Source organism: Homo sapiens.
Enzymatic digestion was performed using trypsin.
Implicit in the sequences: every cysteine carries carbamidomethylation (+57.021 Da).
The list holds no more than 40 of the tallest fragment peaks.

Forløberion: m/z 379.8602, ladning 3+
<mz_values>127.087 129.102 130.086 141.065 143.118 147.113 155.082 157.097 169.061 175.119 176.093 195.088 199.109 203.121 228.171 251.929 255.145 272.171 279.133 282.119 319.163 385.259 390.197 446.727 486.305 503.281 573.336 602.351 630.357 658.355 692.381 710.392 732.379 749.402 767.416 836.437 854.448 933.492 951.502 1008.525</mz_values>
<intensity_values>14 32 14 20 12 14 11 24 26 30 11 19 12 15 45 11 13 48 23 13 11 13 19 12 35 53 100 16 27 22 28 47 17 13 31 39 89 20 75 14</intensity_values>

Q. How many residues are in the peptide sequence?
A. Peptide length = 11 residues.

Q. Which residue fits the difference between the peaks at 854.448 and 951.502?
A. The gap is 97.054, which matches proline (P), residue mass 97.053.

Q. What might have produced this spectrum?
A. EGPSGHSTLPR 0.99

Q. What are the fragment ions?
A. [(127.087, "int GP-28"), (155.082, "int GP"), (169.061, "b2-18"), (175.119, "y1"), (195.088, "int GH"), (255.145, "y2-17"), (272.171, "y2"), (282.119, "int SGH"), (385.259, "y3"), (486.305, "y4"), (573.336, "y5"), (692.381, "y6-18"), (710.392, "y6"), (749.402, "y7-18"), (767.416, "y7"), (836.437, "y8-18"), (854.448, "y8"), (933.492, "y9-18"), (951.502, "y9"), (1008.525, "y10")]

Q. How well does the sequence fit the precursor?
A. Calculated m/z: 379.8598; error: +1.2 ppm.

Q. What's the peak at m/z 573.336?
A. The ion y5 accounts for m/z 573.336: the last 5 residues (STLPR), charge 1+.

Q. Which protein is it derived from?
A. Tensin-2 (TNS2, Q63HR2), residues 882 to 892.